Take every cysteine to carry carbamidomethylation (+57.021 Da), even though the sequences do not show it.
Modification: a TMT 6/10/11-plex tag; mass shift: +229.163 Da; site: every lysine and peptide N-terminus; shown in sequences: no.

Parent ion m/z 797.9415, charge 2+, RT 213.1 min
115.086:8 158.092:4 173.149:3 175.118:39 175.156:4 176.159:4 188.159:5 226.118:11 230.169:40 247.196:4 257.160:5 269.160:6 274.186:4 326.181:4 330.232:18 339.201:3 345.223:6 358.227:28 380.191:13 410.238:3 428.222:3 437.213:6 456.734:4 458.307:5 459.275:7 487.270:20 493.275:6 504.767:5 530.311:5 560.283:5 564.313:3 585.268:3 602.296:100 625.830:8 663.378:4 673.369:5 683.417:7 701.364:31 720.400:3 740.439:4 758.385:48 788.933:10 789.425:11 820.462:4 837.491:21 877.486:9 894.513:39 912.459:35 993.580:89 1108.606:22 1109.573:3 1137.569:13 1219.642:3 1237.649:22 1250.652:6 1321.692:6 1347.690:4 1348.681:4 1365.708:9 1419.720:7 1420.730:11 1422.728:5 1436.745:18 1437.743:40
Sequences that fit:
#1 QEDVGPGPQLAVR (99%)
Formula: C66[13C]4H116N19[15N]O22
Theoretical neutral mass: 1593.8678 Da
Backbone bonds with an ion: 11 of 12
Protein match: Uncharacterized protein (CHLRE_08g375050v5, A8IZF3)
Protein positions: 133-145
Organism: Chlamydomonas reinhardtii
Neutral mass: 1593.868 Da
Order not fixed by the main ion series: P8-Q9
Annotation:
mz,ion
602.296,b3+
993.580,y10+
758.385,b5+
230.169,whole tag
894.513,y9+
175.118,y1+
912.459,b7+
701.364,b4+
358.227,b1+
1237.649,y12+
1108.606,y11+
837.491,y8+
487.270,b2+
330.232,a1+
1137.569,b9+
380.191,int PGPQ
789.425,precursor-NH3++
226.118,int PQ
788.933,precursor-H2O++
877.486,y9-NH3+
683.417,y6+
459.275,a2+
1321.692,b11+
1250.652,b10+
345.223,y3+
493.275,int PGPQL
673.369,a4+
257.160,y2-NH3+
458.307,y4+
158.092,y1-NH3+
740.439,y7+
274.186,y2+
820.462,y8-NH3+
410.238,int PQLA
1219.642,y12-H2O+
1109.573,a9+
564.313,int PGPQLA
585.268,b3-NH3+
339.201,int PQL

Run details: Biological source: Chlamydomonas reinhardtii. Recorded for this sample: method: TMT 6-plex, Q Exactive Plus. The proteins had been digested by trypsin. Dissociation method: HCD.